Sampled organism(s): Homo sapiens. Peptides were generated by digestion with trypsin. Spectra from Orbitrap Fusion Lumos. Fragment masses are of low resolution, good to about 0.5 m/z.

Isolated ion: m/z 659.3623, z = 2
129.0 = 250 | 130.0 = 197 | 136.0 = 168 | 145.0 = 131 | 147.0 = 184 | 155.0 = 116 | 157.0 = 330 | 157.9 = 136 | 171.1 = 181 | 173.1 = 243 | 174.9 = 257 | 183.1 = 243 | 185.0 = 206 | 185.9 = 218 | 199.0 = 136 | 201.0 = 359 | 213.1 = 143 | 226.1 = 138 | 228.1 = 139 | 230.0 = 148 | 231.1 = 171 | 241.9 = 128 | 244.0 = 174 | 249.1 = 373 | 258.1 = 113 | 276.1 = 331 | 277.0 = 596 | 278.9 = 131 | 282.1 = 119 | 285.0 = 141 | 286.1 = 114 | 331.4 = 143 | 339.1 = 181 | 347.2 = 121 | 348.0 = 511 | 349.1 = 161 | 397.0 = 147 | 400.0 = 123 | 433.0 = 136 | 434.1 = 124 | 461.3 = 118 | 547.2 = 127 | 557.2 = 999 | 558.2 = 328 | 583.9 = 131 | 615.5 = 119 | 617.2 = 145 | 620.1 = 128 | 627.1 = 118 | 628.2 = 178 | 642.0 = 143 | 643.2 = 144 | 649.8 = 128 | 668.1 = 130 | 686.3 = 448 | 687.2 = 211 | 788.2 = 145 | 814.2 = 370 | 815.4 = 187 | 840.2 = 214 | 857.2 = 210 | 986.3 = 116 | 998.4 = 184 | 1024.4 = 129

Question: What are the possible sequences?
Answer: FEALK[+43.0058]EPLATR, highly likely

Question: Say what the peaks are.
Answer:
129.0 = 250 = unassigned | 130.0 = 197 = unassigned | 136.0 = 168 = unassigned | 145.0 = 131 = unassigned | 147.0 = 184 = unassigned | 155.0 = 116 = unassigned | 157.0 = 330 = y1-H2O | 157.9 = 136 = unassigned | 171.1 = 181 = unassigned | 173.1 = 243 = unassigned | 174.9 = 257 = y1 | 183.1 = 243 = unassigned | 185.0 = 206 = unassigned | 185.9 = 218 = unassigned | 199.0 = 136 = unassigned | 201.0 = 359 = unassigned | 213.1 = 143 = unassigned | 226.1 = 138 = unassigned | 228.1 = 139 = unassigned | 230.0 = 148 = unassigned | 231.1 = 171 = unassigned | 241.9 = 128 = unassigned | 244.0 = 174 = unassigned | 249.1 = 373 = a2 | 258.1 = 113 = y2-H2O | 276.1 = 331 = y2 | 277.0 = 596 = b2 | 278.9 = 131 = unassigned | 282.1 = 119 = unassigned | 285.0 = 141 = unassigned | 286.1 = 114 = unassigned | 331.4 = 143 = unassigned | 339.1 = 181 = unassigned | 347.2 = 121 = y3 | 348.0 = 511 = b3 | 349.1 = 161 = unassigned | 397.0 = 147 = unassigned | 400.0 = 123 = unassigned | 433.0 = 136 = unassigned | 434.1 = 124 = unassigned | 461.3 = 118 = unassigned | 547.2 = 127 = unassigned | 557.2 = 999 = y5 | 558.2 = 328 = y5 iso1 | 583.9 = 131 = unassigned | 615.5 = 119 = unassigned | 617.2 = 145 = unassigned | 620.1 = 128 = unassigned | 627.1 = 118 = unassigned | 628.2 = 178 = unassigned | 642.0 = 143 = unassigned | 643.2 = 144 = unassigned | 649.8 = 128 = unassigned | 668.1 = 130 = unassigned | 686.3 = 448 = y6 | 687.2 = 211 = y6 iso1 | 788.2 = 145 = unassigned | 814.2 = 370 = unassigned | 815.4 = 187 = unassigned | 840.2 = 214 = unassigned | 857.2 = 210 = y7 | 986.3 = 116 = unassigned | 998.4 = 184 = unassigned | 1024.4 = 129 = unassigned

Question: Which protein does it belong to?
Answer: Spectrin alpha chain, erythrocytic 1 (SPTA1, P02549), residues 775 to 785.

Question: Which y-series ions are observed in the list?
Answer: y1, y2, y3, y5, y6 and y7.